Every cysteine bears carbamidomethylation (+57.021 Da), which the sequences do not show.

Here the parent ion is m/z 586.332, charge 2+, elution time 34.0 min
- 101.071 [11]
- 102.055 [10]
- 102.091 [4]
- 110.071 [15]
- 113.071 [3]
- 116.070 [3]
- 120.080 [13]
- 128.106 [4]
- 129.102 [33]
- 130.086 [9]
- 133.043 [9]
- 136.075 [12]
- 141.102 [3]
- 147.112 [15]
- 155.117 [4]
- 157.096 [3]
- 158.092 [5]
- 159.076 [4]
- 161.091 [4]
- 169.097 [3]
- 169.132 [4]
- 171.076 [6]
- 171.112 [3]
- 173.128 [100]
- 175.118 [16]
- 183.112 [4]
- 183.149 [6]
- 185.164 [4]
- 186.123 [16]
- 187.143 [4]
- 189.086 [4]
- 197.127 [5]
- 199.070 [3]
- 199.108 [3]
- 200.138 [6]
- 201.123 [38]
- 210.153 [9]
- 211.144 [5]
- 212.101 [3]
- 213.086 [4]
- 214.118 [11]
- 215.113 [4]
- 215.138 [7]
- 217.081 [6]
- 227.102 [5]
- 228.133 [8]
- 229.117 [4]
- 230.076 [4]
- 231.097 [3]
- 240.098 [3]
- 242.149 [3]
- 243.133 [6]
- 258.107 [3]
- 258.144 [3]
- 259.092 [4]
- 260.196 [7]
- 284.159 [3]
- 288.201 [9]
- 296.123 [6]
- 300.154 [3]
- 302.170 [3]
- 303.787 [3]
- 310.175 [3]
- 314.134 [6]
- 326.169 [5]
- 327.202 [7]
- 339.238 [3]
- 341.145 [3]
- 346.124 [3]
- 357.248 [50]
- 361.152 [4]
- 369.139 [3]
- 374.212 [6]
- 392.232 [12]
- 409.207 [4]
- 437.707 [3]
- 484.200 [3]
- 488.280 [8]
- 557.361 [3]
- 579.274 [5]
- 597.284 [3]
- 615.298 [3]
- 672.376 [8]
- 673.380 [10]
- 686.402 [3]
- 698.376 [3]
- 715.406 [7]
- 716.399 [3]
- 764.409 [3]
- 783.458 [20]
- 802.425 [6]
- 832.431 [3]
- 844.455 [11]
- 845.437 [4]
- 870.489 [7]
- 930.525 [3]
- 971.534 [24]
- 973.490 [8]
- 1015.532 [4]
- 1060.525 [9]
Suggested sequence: TVTSPESIPLK
Conf.: 0.99
Runners-up: -
PTMs: none | Theoretical neutral mass: 1170.6496 Da | Intensity explained: 46% | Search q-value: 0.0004 | Protein: Titin-like isoform X1 (LOC116300042, A0A6P8IES4) | Order not shown by the fragments: T1-V2, S7-I8
Fragment assignments: 147.11 y1, 260.20 y2, 357.25 y3, 557.36 y5, 686.40 y6, 783.46 y7, 392.23 y7(2+), 870.49 y8, 971.53 y9, 201.12 b2, 302.17 b3, 615.30 b6, 129.10 y1-H2O, 130.09 y1-NH3, 339.24 y3-H2O, 183.11 b2-H2O, 284.16 b3-H2O, 597.28 b6-H2O, 173.13 a2, 296.12 int(SPE-H2O), 314.13 int(SPE), 102.06 imm. E

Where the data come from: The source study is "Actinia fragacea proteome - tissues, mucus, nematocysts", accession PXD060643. Source species: Actinia fragacea. Sample conditions: extract: SDT buffer protein extract, trypsin digest. Proteins were cut into peptides with trypsin. Instrument: Q Exactive HF, HCD.